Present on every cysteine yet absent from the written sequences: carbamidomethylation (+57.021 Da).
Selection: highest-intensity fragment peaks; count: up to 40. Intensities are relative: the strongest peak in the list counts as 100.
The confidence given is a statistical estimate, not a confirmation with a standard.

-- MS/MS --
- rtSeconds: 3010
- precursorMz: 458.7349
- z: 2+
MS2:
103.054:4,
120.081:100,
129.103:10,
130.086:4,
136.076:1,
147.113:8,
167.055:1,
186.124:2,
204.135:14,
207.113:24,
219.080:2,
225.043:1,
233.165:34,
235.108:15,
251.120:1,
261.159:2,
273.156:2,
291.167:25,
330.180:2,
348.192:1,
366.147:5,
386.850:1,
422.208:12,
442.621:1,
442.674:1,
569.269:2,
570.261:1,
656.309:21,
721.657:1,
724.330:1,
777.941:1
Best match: FISFMSGK, very high
Formula: C43H65N9O11S
Error: +3.1 ppm
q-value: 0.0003
Precursor neutral mass: 915.455 Da
Stretches of unproven order: F1-I2
Fragment matches: F immonium at 120.081; y1-H2O at 129.103; y1-NH3 at 130.086; y1 at 147.113; y2-H2O at 186.124; y2 at 204.135; int(SF-CO) at 207.113; int(MS) at 219.080; a2 at 233.165; int(SF) at 235.108; b2 at 261.159; y3-H2O at 273.156; y3 at 291.167; b3-H2O at 330.180; b3 at 348.192; int(SFM) at 366.147; y4 at 422.208; y6 at 656.309

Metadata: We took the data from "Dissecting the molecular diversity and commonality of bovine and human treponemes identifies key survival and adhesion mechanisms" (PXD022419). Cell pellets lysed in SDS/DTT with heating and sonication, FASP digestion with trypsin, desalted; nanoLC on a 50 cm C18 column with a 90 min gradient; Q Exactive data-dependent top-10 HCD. The proteins had been digested by trypsin. The instrument was Q Exactive.